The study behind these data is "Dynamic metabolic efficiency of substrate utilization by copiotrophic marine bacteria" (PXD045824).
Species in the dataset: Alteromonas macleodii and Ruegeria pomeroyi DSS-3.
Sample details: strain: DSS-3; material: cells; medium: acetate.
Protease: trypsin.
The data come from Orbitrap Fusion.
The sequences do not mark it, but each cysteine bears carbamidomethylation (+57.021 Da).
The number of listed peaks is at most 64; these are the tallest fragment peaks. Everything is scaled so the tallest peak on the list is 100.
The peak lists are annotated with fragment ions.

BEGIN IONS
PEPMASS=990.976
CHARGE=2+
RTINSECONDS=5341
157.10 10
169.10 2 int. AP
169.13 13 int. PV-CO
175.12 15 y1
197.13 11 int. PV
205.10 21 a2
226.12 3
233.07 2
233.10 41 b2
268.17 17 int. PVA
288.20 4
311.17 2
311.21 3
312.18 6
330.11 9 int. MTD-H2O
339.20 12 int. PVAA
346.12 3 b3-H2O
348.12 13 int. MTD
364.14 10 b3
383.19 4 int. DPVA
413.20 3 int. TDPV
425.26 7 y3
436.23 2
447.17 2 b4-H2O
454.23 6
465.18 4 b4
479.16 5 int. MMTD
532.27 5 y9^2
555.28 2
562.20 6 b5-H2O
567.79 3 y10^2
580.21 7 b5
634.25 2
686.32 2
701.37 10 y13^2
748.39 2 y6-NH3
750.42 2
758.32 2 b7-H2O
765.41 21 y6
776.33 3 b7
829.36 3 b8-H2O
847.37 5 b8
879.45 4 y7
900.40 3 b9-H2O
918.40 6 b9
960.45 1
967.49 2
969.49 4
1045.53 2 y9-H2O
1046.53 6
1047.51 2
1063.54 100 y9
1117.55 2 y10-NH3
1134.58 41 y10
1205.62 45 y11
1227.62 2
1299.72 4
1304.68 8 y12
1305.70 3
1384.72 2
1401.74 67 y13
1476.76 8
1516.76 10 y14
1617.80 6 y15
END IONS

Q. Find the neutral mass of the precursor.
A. 1979.937 Da [(m/z − 1.00728) × 2].

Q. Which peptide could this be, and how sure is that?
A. TMMTDPVAAPSNPGWLHR
How sure: 99%

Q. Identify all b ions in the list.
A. b2, b3, b4, b5, b7, b8 and b9.